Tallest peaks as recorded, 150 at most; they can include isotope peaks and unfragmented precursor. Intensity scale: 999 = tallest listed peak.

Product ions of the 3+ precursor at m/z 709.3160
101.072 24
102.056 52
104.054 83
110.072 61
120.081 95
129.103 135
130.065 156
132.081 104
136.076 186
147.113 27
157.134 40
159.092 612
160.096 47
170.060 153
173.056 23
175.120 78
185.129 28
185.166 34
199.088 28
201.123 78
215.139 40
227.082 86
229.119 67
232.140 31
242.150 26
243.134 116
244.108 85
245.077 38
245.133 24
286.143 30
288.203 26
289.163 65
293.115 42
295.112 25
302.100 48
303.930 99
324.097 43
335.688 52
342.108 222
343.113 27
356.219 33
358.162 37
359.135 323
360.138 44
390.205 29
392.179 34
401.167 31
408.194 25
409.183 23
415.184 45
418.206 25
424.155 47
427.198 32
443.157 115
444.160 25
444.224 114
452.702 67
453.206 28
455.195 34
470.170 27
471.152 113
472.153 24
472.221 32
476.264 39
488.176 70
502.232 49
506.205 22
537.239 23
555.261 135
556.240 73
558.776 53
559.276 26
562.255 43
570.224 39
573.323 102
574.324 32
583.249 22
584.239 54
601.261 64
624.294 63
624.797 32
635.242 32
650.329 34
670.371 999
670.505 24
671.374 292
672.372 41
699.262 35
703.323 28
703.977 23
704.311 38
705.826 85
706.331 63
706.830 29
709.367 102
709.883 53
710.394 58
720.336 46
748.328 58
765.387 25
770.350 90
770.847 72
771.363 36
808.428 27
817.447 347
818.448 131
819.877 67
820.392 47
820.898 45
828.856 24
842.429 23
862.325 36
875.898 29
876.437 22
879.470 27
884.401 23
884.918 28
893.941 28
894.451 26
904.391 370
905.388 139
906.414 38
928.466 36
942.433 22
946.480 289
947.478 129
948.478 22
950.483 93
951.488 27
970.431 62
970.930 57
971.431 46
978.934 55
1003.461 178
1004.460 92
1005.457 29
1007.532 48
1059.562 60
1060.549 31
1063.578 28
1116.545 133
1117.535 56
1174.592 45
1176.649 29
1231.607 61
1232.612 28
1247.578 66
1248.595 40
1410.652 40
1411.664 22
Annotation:
175.120,y1
289.163,y2
418.206,y3
555.261,y4
409.183,y6^2
904.391,y7
452.702,y7^2
1003.461,y8
502.232,y8^2
1116.545,y9
558.776,y9^2
1247.578,y10
624.294,y10^2
1410.652,y11
705.826,y11^2
770.350,y12^2
819.877,y13^2
884.401,y14^2
970.431,y16^2
244.108,b2
359.135,b3
488.176,b4
875.898,y14-17^2
470.170,b4-18
302.100,int GDE
358.162,int EVE
392.179,int VEY
401.167,int GDEV
408.194,int YML
424.155,int EYM
537.239,int EYML
102.056,imm E
104.054,imm M
110.072,imm H
120.081,imm F
136.076,imm Y
159.092,imm W
160.096,imm W 13C
360.138,b3 13C
453.206,y7^2 13C
559.276,y9^2 13C
624.797,y10^2 13C
706.331,y11^2 13C
706.830,y11^2 13C2
770.847,y12^2 13C
905.388,y7 13C
970.930,y16^2 13C
971.431,y16^2 13C2
1004.460,y8 13C
1005.457,y8 13C2
1411.664,y11 13C
Possible identities:
#1 WGDEVEYMLVSFDHENR	99%
Modified residues: none | Chemical formula: C94H132N24O31S | Matched intensity: 39% | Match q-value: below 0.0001 | From protein: Glutamate--cysteine ligase catalytic subunit (Gclc, P97494) | Residues: 47-63 | Taxon: Mus musculus | Observed mass: 2124.926 Da | Order taken from the database: F12-D13
Probable second peptide in the scan: WGDIEFPPPFGR (2+), giving y2 232.140, b4 472.221, y4 476.264, b5 601.261, y6 670.371, b6 748.328, b8 942.433, y8 946.480, y9 1059.562, y10 1174.592, y11 1231.607

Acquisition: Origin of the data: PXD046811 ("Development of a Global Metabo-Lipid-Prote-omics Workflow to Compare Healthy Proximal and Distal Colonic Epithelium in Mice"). The analysed material came from Mus musculus. Conditions of this sample: genotype: wild type; health: healthy. Proteolytic enzyme: trypsin. Instrument and fragmentation method: Q Exactive HF-X, HCD.